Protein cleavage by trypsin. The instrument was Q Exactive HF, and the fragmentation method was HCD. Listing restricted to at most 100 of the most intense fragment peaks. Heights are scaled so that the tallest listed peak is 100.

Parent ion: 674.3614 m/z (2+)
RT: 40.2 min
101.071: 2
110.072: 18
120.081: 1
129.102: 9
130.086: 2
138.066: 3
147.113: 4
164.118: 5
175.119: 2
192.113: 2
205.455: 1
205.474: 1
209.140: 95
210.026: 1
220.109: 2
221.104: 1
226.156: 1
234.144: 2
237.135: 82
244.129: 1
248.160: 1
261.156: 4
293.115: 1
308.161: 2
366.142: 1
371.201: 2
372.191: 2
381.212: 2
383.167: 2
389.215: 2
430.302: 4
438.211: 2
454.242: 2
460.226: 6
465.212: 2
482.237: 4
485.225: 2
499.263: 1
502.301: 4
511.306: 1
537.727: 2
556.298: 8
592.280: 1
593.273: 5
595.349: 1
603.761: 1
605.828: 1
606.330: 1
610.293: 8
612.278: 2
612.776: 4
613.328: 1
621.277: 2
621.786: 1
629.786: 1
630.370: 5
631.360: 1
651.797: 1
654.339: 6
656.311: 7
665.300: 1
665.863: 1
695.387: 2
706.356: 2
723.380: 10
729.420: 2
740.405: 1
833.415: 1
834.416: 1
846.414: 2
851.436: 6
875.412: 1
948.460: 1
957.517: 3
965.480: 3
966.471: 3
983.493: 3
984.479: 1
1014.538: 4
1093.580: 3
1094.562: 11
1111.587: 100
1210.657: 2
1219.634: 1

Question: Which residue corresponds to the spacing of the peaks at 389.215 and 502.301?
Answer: A difference of 113.086 is observed; it matches leucine or isoleucine (L/I), residue mass 113.084.

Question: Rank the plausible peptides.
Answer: HVPGGGNVQIQNK
Certainty: confident
Not ruled out: none

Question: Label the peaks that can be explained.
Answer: immonium Q (101.071), immonium H (110.072), y(1)-H2O (129.102), y(1)-NH3 (130.086), y(1) (147.113), a(2) (209.140), b(2) (237.135), y(2)-NH3 (244.129), y(2) (261.156), y(3)-H2O (371.201), y(3)-NH3 (372.191), internal-PGGGN (383.167), y(3) (389.215), internal-PGGGNV (482.237), y(10)-NH3++ (499.263), y(4) (502.301), y(11)++ (556.298), y(12)++ (605.828), y(12)++ isotope (606.330), y(5)-NH3 (613.328), y(6) (729.420), b(9) (846.414), y(9) (957.517), y(10) (1014.538), y(11)-NH3 (1094.562), y(11) (1111.587), y(12) (1210.657)

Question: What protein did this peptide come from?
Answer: Microtubule-associated protein 4 (MAP4, P27816), residues 1016 to 1028.

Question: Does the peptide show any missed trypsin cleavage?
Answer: No, none.

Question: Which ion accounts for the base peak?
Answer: The ion y(11) accounts for m/z 1111.587: the last 11 residues (PGGGNVQIQNK), charge 1+.

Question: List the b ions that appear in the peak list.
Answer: b2 and b9.